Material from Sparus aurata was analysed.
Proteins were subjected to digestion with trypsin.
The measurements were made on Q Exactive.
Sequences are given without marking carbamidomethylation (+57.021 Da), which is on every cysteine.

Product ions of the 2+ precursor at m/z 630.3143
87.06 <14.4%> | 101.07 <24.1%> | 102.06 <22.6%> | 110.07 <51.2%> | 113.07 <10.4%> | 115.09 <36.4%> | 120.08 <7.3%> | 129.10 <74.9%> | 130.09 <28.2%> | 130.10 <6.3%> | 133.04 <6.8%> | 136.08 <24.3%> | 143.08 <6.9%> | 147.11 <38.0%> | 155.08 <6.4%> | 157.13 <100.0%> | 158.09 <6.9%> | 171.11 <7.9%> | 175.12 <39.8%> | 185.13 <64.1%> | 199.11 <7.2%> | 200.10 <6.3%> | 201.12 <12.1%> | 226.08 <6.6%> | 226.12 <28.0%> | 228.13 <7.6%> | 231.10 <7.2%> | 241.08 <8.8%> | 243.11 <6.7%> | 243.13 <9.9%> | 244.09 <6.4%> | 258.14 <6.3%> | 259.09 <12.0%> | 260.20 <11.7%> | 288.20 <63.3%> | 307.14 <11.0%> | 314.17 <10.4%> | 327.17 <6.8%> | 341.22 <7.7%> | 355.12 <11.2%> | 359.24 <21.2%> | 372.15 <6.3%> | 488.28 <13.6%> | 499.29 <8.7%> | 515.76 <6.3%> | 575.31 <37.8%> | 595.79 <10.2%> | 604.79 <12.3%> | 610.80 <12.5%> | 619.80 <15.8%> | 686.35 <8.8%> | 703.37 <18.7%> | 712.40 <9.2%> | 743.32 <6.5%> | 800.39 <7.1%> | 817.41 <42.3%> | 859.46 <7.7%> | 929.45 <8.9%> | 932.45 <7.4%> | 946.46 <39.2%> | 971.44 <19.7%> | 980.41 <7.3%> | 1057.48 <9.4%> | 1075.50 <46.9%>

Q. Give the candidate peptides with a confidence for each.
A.
1) ALEENQSEALR - 99%

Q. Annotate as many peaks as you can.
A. 87.06: imm(N), 101.07: imm(Q), 102.06: imm(E), 157.13: a(2), 158.09: y(1)-NH3, 175.12: y(1), 185.13: b(2), 226.08: int EN-H2O, 231.10: int EE-CO, 241.08: int EE-H2O, 243.11: int NQ, 243.13: int LE, 244.09: int EN, 259.09: int EE, 288.20: y(2), 314.17: b(3), 359.24: y(3), 372.15: int ENQ, 488.28: y(4), 575.31: y(5), 686.35: y(6)-NH3, 703.37: y(6), 800.39: y(7)-NH3, 817.41: y(7), 946.46: y(8), 1057.48: y(9)-H2O, 1075.50: y(9)

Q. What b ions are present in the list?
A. b2 and b3.

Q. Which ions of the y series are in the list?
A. y1, y2, y3, y4, y5, y6, y7, y8 and y9.

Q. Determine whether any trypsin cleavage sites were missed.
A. None were missed.